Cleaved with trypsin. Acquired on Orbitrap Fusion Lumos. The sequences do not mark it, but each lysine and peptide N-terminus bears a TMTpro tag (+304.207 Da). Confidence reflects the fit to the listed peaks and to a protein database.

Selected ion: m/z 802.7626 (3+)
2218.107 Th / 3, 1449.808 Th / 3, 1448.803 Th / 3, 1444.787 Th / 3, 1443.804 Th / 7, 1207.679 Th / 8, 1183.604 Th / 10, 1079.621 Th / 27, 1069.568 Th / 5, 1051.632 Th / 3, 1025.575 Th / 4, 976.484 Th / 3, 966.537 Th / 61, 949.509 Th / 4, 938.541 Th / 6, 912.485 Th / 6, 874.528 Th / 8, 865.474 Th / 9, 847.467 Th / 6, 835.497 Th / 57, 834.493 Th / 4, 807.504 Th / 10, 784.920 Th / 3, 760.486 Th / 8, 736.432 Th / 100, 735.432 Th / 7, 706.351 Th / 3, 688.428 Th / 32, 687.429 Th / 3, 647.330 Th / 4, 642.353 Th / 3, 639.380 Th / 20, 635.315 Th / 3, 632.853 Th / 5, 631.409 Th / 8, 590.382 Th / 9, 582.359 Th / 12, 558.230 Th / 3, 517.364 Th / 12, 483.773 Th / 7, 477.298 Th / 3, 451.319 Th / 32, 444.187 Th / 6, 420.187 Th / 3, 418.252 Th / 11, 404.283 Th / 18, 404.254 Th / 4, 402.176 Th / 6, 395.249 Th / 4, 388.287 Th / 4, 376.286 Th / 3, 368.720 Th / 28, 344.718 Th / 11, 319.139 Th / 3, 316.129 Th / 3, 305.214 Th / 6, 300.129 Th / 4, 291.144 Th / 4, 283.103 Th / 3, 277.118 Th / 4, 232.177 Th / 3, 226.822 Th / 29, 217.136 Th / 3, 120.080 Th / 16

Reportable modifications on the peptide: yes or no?
Yes, the following: oxidation on M6.

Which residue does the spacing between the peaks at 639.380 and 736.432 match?
The residue mass of proline (P) is 97.053, which matches the gap of 97.052.

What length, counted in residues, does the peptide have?
It contains 17 residues.

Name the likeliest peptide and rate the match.
VINGFM(+15.99)IQGGGFEPGMK
Probability correct: 0.99

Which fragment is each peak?
451.319 is y1 +K | 582.359 is y2 +M | 639.380 is y3 +G | 736.432 is y4 +P | 368.720 is y4++ | 865.474 is y5 +E | 1069.568 is y7 +GF | 1183.604 is y9 +GG | 404.283 is b1 +V | 517.364 is b2 +I | 631.409 is b3 +N | 688.428 is b4 +G | 835.497 is b5 +F | 847.467 is y5-H2O | 647.330 is y10-H2O++ | 376.286 is a1 | 807.504 is a5 | 277.118 is internal-FE | 300.129 is internal-QGGG | 319.139 is internal-NGF | 120.080 is imm. F | 305.214 is whole tag

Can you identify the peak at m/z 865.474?
Peak m/z 865.474 -> y5: the last 5 residues (EPGMK), charge 1+.